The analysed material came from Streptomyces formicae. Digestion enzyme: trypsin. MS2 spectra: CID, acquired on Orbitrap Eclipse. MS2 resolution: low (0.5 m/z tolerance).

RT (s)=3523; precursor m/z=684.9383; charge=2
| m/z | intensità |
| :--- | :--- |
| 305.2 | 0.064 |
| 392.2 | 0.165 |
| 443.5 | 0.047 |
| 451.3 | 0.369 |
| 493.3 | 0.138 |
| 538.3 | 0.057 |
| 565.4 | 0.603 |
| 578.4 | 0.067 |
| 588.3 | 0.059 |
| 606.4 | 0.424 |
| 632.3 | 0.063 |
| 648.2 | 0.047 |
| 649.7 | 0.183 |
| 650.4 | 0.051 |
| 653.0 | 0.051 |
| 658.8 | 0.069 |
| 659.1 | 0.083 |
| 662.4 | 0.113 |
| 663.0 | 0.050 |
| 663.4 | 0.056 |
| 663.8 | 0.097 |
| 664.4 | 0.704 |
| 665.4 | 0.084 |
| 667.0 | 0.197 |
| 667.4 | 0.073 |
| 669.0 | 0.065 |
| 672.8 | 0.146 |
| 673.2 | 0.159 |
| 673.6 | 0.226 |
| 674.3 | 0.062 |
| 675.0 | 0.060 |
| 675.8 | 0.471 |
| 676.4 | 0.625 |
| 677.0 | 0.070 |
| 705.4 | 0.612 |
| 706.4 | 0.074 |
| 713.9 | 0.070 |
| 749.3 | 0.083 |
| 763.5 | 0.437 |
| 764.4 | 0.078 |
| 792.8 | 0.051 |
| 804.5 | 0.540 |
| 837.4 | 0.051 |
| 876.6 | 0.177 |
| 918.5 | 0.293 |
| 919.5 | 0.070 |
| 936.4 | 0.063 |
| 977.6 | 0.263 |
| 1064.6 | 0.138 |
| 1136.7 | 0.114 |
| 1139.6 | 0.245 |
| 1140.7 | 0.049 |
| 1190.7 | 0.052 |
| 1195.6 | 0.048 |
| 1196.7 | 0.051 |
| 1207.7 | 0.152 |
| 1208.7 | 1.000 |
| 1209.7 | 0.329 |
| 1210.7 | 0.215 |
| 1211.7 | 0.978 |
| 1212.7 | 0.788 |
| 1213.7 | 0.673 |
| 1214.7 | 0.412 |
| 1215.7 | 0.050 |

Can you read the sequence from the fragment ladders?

Neutral precursor mass: 1367.862 Da, from m/z 684.9383 at charge 2+.

Here is the y series, read from the C-terminus and starting from water plus a proton (19.018):
y1 451.3: +432.3 = K(+304.21)
y2 565.4: +114.1 = N
y3 664.4: +99.0 = V
y4 763.5: +99.1 = V
y5 876.6: +113.1 = L/I
y6 977.6: +101.0 = T
MH+ minus the last y ion: 391.3 = S with the terminal +304.21

The b ladder begins at 1.007 (a proton) and is read from the N-terminus:
b1 392.2: +391.2 = S with the terminal +304.21
b2 493.3: +101.1 = T
b3 606.4: +113.1 = L/I
b4 705.4: +99.0 = V
b5 804.5: +99.1 = V
b6 918.5: +114.0 = N
From the last b ion up to MH+ less water: 432.4 = K(+304.21)

We match the spectrum to [+304.2071]-STLVVNK[+304.2071], calculated mass 1367.863 Da. These steps cannot tell L from I.

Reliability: firm, 99%
Interpreted peaks: y1 at 451.3; y2 at 565.4; y3 at 664.4; y4 at 763.5; y5 at 876.6; y6 at 977.6; b1 at 392.2; b2 at 493.3; b3 at 606.4; b4 at 705.4; b5 at 804.5; b6 at 918.5; b3-H2O at 588.3; a3 at 578.4; precursor-H2O++ at 675.8; y3 isotope at 665.4; b4 isotope at 706.4; y4 isotope at 764.4; b6 isotope at 919.5